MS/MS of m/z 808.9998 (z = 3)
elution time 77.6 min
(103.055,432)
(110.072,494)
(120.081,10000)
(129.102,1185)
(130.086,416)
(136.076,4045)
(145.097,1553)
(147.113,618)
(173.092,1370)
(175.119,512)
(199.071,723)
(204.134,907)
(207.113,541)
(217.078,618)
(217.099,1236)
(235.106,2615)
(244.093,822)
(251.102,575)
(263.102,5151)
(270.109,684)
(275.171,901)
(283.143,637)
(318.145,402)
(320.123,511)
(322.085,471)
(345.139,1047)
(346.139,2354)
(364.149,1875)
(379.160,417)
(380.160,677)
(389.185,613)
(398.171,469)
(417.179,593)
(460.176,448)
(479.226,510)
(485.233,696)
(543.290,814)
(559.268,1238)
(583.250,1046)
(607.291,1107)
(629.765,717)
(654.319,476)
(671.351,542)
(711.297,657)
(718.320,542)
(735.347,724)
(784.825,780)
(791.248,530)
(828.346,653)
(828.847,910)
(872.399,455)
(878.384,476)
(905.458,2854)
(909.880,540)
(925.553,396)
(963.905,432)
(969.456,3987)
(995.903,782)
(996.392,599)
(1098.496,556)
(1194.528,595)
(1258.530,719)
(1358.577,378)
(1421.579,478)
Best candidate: FDTAGDYSFYC[Carbamidomethyl]EPHQGAGM[Oxidation]AGK
Match probability: 99%
Backbone bonds with an ion: 17 of 21 | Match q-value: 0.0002 | Protein match: Plastocyanin (D9Q98_004717, A0A9D4YXS7) | Neutral mass: 2423.978 Da
Peak annotations:
120.08 → Imm-F
263.10 → b2
136.08 → Imm-Y
969.46 → y10
905.46 → y10-64
235.11 → a2
346.14 → b3-18
364.15 → b3
145.10 → TA-28 internal
173.09 → TA internal
129.10 → y1-18
607.29 → y7
345.14 → DTAG internal
828.85 → y15(2+) isotope
204.13 → y2
275.17 → y3
244.09 → AGD internal
543.29 → y7-64
995.90 → y18(2+)
784.83 → y14(2+)
735.35 → y8
1258.53 → y12
629.77 → y12(2+)
485.23 → y10(2+)
380.16 → YSF-18 internal
711.30 → y13(2+)
828.35 → y15(2+)
147.11 → y1
1194.53 → y12-64
417.18 → b4-18
251.10 → YS internal
1098.50 → y11
718.32 → y8-17
909.88 → y16(2+)
479.23 → y5
110.07 → Imm-H
1421.58 → y13
398.17 → YSF internal
872.40 → y9
963.91 → y18-64(2+)
130.09 → y1-17

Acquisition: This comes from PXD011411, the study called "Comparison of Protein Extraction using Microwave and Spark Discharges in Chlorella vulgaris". The sample was sourced from Chlorella vulgaris. The sample: material: whole cells; treatment: spark discharge; extract: pellet; time: directly processed. Digest: trypsin. How were the spectra acquired? On Q Exactive, using HCD.